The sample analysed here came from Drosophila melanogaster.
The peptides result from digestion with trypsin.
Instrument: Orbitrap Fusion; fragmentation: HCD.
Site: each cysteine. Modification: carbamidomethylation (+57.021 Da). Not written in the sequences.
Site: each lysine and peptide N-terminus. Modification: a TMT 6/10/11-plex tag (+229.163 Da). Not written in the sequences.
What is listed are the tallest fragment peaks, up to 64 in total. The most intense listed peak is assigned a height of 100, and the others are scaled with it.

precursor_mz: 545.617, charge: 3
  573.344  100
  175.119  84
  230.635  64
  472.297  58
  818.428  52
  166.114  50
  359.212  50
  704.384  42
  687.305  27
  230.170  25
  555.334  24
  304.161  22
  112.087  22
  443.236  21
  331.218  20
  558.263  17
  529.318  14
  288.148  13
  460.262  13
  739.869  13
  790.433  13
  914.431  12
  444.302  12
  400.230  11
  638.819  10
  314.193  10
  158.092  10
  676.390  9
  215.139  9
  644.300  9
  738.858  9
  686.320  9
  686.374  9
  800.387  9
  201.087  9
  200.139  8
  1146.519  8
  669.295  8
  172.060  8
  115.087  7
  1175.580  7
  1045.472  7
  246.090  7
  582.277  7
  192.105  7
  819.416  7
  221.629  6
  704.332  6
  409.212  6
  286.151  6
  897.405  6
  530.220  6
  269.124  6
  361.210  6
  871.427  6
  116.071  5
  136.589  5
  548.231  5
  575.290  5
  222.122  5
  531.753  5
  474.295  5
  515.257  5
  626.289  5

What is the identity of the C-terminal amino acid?
Arginine (R).

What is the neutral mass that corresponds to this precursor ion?
1633.829 Da = 3 × (m/z − 1.00728).

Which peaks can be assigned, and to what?
  573.344 b(3)
  175.119 y(1)
  230.635 y(3)++
  472.297 b(2)
  818.428 b(5)
  166.114 y(2)++
  359.212 b(1)
  704.384 b(4)
  687.305 y(5)-NH3
  230.170 intact tag
  555.334 b(3)-H2O
  112.087 immonium R-NH3
  443.236 y(3)-NH3
  331.218 y(2)
  558.263 y(4)-NH3
  288.148 y(4)++
  460.262 y(3)
  790.433 a(5)
  914.431 y(7)-NH3
  444.302 a(2)
  638.819 y(10)++
  314.193 y(2)-NH3
  158.092 y(1)-NH3
  676.390 a(4)
  215.139 int. LT
  686.320 y(5)-H2O
  686.374 b(4)-H2O
  800.387 y(6)-NH3
  1146.519 y(9)-NH3
  1175.580 b(8)
  1045.472 y(8)-NH3
  246.090 int. MN
  582.277 y(9)++
  221.629 y(3)-H2O++
  704.332 y(5)
  409.212 y(6)++
  286.151 int. ER
  530.220 int. EDER
  575.290 y(4)
  222.122 y(3)-NH3++
  531.753 y(8)++

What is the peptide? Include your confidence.
1) ELTMNIEDERR | 0.99